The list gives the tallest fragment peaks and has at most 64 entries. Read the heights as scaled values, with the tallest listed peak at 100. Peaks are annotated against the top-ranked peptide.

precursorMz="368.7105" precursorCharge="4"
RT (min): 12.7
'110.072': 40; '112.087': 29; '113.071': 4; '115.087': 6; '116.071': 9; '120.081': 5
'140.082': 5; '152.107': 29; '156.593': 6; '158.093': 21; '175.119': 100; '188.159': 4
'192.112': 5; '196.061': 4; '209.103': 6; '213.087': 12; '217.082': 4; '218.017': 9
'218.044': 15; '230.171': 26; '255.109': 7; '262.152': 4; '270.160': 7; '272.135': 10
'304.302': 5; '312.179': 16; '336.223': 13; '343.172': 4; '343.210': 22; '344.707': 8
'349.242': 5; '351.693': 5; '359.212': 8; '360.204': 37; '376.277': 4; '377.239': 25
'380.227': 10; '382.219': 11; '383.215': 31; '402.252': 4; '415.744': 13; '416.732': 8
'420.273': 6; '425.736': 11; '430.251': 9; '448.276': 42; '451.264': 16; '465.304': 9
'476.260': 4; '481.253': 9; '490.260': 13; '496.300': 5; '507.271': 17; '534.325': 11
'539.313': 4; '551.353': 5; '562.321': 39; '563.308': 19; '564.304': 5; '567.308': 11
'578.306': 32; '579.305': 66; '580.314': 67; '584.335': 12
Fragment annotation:
- H immonium, 110.072
- R-NH3 immonium, 112.087
- y1-NH3, 158.093
- y1, 175.119
- cleaved tag, 230.171
- y3, 343.210
- b4^2+, 344.707
- b5^2+, 380.227
- b6^2+, 415.744
- b7^2+, 451.264
- b3, 551.353
Ranking:
1) (+229.16)-ALHHAAAPMPAR [98%]
Formula: C62[13C]4H107N20[15N]O15S; Monoisotopic mass: 1470.8081 Da; Intensity explained: 29%; Cleavages seen: 7 of 11; Taxon: Rattus norvegicus; Order not fixed by the main ion series: A1-H3, P8-M9, P10-A11

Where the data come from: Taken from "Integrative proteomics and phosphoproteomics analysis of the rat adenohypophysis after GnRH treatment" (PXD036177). Organism of origin: Rattus norvegicus. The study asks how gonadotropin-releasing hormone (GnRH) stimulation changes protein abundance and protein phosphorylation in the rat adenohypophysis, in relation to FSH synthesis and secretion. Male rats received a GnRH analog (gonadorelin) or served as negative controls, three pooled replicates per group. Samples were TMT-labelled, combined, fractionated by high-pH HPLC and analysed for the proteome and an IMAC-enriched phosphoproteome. The proteins underwent trypsin digestion. The peptide ions were fragmented by HCD; the mass spectrometer was Q Exactive HF.